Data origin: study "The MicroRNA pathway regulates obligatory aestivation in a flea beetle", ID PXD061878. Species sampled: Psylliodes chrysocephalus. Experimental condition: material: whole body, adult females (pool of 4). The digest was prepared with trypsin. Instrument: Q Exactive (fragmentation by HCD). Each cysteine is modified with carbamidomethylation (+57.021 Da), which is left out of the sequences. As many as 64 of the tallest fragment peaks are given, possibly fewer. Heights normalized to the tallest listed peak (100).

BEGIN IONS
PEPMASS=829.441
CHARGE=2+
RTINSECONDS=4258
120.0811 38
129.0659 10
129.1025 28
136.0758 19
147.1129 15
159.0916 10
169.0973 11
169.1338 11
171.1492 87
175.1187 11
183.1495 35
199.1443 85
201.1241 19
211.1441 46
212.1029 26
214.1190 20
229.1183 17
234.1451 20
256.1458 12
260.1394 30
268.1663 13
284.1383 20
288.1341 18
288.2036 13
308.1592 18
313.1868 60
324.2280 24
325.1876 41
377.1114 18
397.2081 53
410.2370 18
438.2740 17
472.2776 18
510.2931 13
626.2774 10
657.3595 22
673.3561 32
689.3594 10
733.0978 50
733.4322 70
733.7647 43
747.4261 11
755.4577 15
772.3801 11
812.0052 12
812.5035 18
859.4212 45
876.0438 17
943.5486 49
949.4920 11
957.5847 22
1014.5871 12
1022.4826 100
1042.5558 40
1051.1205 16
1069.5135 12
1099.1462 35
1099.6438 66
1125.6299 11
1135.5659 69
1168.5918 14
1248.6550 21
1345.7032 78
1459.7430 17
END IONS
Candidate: VVNPLLYSDFIYSK (fairly high, 90%)
PTMs: none; Share of listed intensity explained: 57%; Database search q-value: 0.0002; Protein match: Cytochrome P450 (PSYICH_LOCUS2249, A0A9P0CIU2); Position in protein: 117-130; Residues whose order the peaks leave open: none
Peak assignments: 120.0811 (immonium F) | 129.1025 (y1-H2O) | 136.0758 (immonium Y) | 147.1129 (y1) | 171.1492 (a2) | 183.1495 (internal-PL-CO) | 199.1443 (b2) | 211.1441 (internal-PL) | 212.1029 (internal-NP) | 214.1190 (internal-VN) | 234.1451 (y2) | 313.1868 (b3) | 324.2280 (internal-PLL) | 325.1876 (internal-NPL) | 397.2081 (y3) | 410.2370 (b4) | 438.2740 (internal-NPLL) | 510.2931 (y4) | 657.3595 (y5) | 673.3561 (y11^2+) | 772.3801 (y6) | 859.4212 (y7) | 1022.4826 (y8) | 1135.5659 (y9) | 1248.6550 (y10) | 1345.7032 (y11) | 1459.7430 (y12)
Likely interfering peptide: VETGILKPGMVVTFAPVGLTTEVK, charge 3, m/z 829.47; its peaks: 229.1183 (b2) | 747.4261 (y7) | 943.5486 (y9) | 1014.5871 (y10) | 1125.6299 (b11)